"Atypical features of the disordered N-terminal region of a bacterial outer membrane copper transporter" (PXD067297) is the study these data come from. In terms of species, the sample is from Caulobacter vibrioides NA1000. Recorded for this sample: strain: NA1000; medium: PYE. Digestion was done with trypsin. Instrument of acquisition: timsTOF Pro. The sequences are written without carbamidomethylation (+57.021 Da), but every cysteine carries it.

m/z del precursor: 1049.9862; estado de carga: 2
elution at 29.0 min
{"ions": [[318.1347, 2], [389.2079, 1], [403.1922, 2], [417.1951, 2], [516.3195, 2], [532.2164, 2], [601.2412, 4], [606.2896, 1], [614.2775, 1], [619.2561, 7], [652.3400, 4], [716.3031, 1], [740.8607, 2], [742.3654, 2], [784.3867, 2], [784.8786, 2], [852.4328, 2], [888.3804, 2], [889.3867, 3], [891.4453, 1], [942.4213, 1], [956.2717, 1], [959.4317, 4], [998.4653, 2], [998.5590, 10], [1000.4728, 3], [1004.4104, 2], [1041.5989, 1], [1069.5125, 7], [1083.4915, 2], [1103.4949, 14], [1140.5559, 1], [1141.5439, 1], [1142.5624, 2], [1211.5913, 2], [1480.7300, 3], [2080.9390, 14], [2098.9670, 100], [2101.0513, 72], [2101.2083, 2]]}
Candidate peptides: {"TTDVDSPTAAAAGGTMNYVTR": "99%"}
Intensity explained: 52%
Bond coverage: 10 of 20
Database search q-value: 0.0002
Protein match: TonB-dependent receptor (CCNA_00210, A0A0H3C4Q2)
Residues: 148-168
Observed mass: 2097.958 Da
Peptide ends: one end was not made by the enzyme
Interpreted peaks: b(3) (318.1347), b(4) (417.1951), b(5) (532.2164), b(6)-H2O (601.2412), y(12)^2+ (606.2896), b(6) (619.2561), y(5) (652.3400), b(7) (716.3031), y(15)^2+ (740.8607), y(16)^2+ (784.3867), b(9) (888.3804), y(18)^2+ (891.4453), b(10) (959.4317), y(9) (998.4653), y(10) (1069.5125), b(12)-H2O (1083.4915), y(11) (1140.5559), y(12) (1211.5913), y(15) (1480.7300), precursor (2098.9670)